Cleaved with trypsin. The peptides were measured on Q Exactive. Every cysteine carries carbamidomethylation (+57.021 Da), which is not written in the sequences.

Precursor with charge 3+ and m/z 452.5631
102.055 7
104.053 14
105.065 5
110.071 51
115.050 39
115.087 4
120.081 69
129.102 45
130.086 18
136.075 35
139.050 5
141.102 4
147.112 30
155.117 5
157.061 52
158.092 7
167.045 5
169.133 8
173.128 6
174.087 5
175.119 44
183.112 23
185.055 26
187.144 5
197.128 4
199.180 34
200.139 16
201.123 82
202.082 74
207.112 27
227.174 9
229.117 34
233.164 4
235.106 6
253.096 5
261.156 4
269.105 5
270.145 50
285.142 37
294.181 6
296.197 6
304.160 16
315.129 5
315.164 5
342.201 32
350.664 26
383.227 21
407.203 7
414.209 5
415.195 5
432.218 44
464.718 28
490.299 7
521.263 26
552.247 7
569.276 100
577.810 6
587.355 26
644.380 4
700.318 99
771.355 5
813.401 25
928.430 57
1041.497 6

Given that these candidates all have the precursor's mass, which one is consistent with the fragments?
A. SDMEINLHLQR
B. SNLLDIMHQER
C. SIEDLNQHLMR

B
Tally of matched b and y ions: 1 for A, 16 for B and 2 for C.

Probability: 0.99
Peak identities: 175.119 [y1], 304.160 [y2], 432.218 [y3], 569.276 [y4], 285.142 [y4^2], 700.318 [y5], 350.664 [y5^2], 813.401 [y6], 407.203 [y6^2], 928.430 [y7], 464.718 [y7^2], 1041.497 [y8], 521.263 [y8^2], 577.810 [y9^2], 202.082 [b2], 315.164 [b3], 158.092 [y1-17], 414.209 [y3-18], 415.195 [y3-17], 552.247 [y4-17], 185.055 [b2-17], 174.087 [a2], 199.180 [internal LL-28], 201.123 [internal LD-28], 227.174 [internal LL], 229.117 [internal LD], 269.105 [internal MH], 342.201 [internal LLD], 102.055 [imm. E], 104.053 [imm. M], 110.071 [imm. H]